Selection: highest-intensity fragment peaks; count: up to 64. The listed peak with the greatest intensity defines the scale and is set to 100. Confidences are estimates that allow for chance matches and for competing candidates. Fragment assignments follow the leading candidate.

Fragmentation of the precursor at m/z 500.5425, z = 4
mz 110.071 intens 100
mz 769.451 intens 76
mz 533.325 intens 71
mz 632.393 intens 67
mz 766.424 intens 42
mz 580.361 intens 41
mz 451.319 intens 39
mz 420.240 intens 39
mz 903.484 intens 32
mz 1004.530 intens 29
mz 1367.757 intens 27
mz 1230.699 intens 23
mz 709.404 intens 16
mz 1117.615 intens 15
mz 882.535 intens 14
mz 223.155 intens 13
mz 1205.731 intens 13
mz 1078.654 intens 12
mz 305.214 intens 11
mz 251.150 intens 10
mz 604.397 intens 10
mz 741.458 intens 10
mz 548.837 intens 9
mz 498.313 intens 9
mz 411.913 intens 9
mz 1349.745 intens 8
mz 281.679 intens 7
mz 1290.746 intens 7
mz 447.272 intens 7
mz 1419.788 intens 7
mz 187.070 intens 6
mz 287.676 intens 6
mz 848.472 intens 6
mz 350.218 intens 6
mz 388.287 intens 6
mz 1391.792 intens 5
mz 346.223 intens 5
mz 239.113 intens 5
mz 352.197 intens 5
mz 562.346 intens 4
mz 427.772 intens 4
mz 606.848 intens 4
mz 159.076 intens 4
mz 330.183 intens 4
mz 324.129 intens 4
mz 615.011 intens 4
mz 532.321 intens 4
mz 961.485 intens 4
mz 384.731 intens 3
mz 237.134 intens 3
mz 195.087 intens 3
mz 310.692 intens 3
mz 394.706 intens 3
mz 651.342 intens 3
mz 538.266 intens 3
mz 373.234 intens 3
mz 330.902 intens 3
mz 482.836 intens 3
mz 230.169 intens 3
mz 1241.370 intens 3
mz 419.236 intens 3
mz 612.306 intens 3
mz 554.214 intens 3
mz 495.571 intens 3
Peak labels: 110.071 [imm. H], 159.076 [int GE-CO], 187.070 [int GE], 195.087 [int HG], 223.155 [int HI-CO], 237.134 [int VH], 239.113 [int TH], 251.150 [int HI], 281.679 [y2-H2O++], 305.214 [cleaved tag], 324.129 [int HGE], 350.218 [int LVH], 352.197 [int ITH], 411.913 [b8+++], 420.240 [b1], 451.319 [y1], 498.313 [b6++], 533.325 [b2], 548.837 [b7++], 562.346 [y2-H2O], 580.361 [y2], 604.397 [a3], 606.848 [y8-H2O++], 632.393 [b3], 709.404 [y3], 741.458 [a4], 766.424 [y4], 769.451 [b4], 882.535 [b5], 903.484 [y5], 1004.530 [y6], 1078.654 [b7-H2O], 1117.615 [y7], 1230.699 [y8], 1290.746 [b9], 1349.745 [y9-H2O], 1367.757 [y9], 1391.792 [a10], 1419.788 [b10]
Shortlist:
1) (tmtpro)-N(deam)LVHIITHGEEK(tmtpro) (prob. 99%)
Modified residues: a TMTpro tag on the N-terminus, deamidation on N1 and a TMTpro tag on K12 | Chemical formula: C77[13C]14H149N19[15N]4O26 | Intensity explained: 88% | Bonds covered: 11 of 11

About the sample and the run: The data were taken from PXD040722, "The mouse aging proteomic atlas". This sample is of Mus musculus origin. Proteolysis: trypsin. Note that the instrument was Orbitrap Fusion Lumos.